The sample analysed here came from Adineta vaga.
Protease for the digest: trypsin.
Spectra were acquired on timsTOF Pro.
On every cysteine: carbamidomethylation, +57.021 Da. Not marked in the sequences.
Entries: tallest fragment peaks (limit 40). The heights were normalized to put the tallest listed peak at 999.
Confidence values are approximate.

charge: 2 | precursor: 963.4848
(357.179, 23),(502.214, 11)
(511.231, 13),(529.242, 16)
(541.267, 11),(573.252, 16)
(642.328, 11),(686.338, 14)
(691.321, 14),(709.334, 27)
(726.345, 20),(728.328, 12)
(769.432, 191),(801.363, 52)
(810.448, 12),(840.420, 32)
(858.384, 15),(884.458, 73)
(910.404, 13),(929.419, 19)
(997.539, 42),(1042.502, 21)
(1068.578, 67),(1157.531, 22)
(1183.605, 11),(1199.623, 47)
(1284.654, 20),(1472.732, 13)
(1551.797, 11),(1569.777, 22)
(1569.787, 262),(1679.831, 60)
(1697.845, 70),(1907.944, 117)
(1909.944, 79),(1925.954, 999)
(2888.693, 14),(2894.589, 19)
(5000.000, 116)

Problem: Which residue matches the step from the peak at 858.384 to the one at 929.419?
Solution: The match is alanine (A): gap 71.035, residue mass 71.037.

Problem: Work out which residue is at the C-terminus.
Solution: It is arginine (R).

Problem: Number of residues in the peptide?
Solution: Length: 17 residues.

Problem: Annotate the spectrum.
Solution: 769.432 -> y7, 884.458 -> y8 +D, 997.539 -> y9 +I, 1068.578 -> y10 +A, 1199.623 -> y11 +M, 1472.732 -> y13 +SW, 1569.787 -> y14 +P, 1697.845 -> y15 +Q, 357.179 -> b3 +EVQ, 541.267 -> b5 +PS, 858.384 -> b7 +WM, 929.419 -> b8 +A, 1042.502 -> b9 +I, 1157.531 -> b10 +D, 1679.831 -> y15-H2O, 840.420 -> y15-H2O++, 709.334 -> b6-H2O, 1925.954 -> precursor, 502.214 -> internal-PSWM, 573.252 -> internal-PSWMA, 686.338 -> internal-PSWMAI

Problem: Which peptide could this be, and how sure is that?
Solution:
#1 EVQPSWMAIDPNTGKPR 0.99

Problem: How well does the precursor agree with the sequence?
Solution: The expected m/z is 963.4805, making the error +4.4 ppm.

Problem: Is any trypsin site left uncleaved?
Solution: No missed cleavages.

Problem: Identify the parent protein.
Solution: Uncharacterized protein (XAT740_LOCUS27222, A0A815BH64, Adineta ricciae), residues 391 to 407.

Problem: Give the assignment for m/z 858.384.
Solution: m/z 858.384 is due to b7, that is, the first 7 residues (EVQPSWM), charge 1+.